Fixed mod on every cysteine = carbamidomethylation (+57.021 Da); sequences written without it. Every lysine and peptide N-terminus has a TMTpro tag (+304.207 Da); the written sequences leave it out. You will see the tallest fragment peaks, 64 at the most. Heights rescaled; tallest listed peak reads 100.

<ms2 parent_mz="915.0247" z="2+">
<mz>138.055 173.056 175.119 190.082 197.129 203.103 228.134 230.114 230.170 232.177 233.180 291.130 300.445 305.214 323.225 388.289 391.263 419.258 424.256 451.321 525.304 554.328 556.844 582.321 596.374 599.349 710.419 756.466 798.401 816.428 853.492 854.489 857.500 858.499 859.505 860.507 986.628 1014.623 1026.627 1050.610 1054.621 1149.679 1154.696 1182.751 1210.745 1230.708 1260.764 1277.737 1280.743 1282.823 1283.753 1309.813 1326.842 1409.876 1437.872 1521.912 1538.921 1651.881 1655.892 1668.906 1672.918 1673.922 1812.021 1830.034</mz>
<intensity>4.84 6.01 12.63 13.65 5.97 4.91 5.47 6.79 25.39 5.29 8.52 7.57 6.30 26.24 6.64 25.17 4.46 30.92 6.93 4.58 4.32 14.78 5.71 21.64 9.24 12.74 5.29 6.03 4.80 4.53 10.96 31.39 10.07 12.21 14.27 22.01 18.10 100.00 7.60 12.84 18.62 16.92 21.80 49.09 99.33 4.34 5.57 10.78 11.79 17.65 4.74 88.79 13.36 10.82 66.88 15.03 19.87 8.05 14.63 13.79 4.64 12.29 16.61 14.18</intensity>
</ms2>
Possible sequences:
1. NYKPVVQTTGN [very strong]
Modified residues: only the fixed ones
Formula: C69[13C]14H135N17[15N]4O24
Mass error: +0.5 ppm
Explained intensity: 57%
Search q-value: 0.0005
From protein: Neutral cholesterol ester hydrolase 1 (NCEH1, Q6PIU2)
Organism: Homo sapiens
Specificity: one end was not made by the enzyme
Residues the ladder does not order: P4-V5, G10-N11
Marked peaks: 173.056 -> y2-NH3, 190.082 -> y2, 197.129 -> internal PV, 203.103 -> internal TT, 228.134 -> internal VQ, 230.114 -> internal QT, 291.130 -> y3, 305.214 -> whole tag, 391.263 -> a1, 419.258 -> b1, 424.256 -> internal PVVQ, 525.304 -> internal PVVQT, 554.328 -> a2, 582.321 -> b2, 596.374 -> internal YK, 798.401 -> y8-NH3, 986.628 -> a3, 1014.623 -> b3, 1182.751 -> a5, 1210.745 -> b5, 1230.708 -> y9-NH3, 1309.813 -> b6, 1409.876 -> a7, 1437.872 -> b7, 1538.921 -> b8

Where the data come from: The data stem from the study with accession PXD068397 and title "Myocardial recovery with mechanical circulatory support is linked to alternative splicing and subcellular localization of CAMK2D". Organism: Homo sapiens. Cleavage enzyme: trypsin. Instrument = Q Exactive HF-X. These are deconvoluted peaks, so an ion of higher charge, the precursor included, can appear at its 1+ m/z.